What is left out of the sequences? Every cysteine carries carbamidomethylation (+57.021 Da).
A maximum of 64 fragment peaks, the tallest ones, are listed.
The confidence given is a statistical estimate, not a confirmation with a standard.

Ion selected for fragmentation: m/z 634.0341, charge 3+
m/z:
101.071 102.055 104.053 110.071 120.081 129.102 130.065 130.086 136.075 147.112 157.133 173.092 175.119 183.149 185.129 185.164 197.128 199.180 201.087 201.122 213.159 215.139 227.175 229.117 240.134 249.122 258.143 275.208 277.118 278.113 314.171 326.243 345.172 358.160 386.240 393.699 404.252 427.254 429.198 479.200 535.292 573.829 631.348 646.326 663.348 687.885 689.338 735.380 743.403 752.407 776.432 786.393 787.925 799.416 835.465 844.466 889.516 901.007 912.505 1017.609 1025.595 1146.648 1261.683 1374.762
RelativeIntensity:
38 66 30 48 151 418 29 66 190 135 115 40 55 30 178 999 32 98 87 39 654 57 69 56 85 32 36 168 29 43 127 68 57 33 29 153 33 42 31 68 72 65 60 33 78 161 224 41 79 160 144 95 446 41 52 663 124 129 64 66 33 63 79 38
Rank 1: VLLAELDEKILQMEKK - 0.99
Elemental formula: C85H150N20O26S | Calculated mass: 1899.0751 Da | Explained intensity: 81% | Bonds covered: 15 of 15 | Source protein: Coiled-coil domain-containing protein 63 (CCDC63, Q8NA47) | Location: 115-130 | Observed mass: 1899.080 Da
Assigned peaks: 147.11 (y1), 275.21 (y2), 404.25 (y3), 535.29 (y4), 663.35 (y5), 776.43 (y6), 889.52 (y7), 1017.61 (y8), 1146.65 (y9), 573.83 (y9 2+), 1261.68 (y10), 631.35 (y10 2+), 1374.76 (y11), 687.89 (y11 2+), 752.41 (y12 2+), 787.93 (y13 2+), 844.47 (y14 2+), 901.01 (y15 2+), 213.16 (b2), 326.24 (b3), 129.10 (y1-H2O), 130.09 (y1-NH3), 386.24 (y3-H2O), 646.33 (y5-NH3), 743.40 (y12-H2O 2+), 835.47 (y14-H2O 2+), 185.16 (a2), 157.13 (int(LA-CO)), 173.09 (int(AE-CO)), 185.13 (int(LA)), 199.18 (int(LL-CO)), 201.09 (int(AE)), 201.12 (int(LD-CO)), 227.18 (int(LL)), 229.12 (int(LD)), 240.13 (int(EK-H2O)), 258.14 (int(EK)), 314.17 (int(LAE)), 358.16 (int(ELD)), 427.25 (int(LLAE)), 429.20 (int(AELD)), 101.07 (Q immonium), 102.06 (E immonium), 104.05 (M immonium)

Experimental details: Sample species: Homo sapiens. Proteins were cut into peptides with trypsin. Ion dissociation was performed by HCD.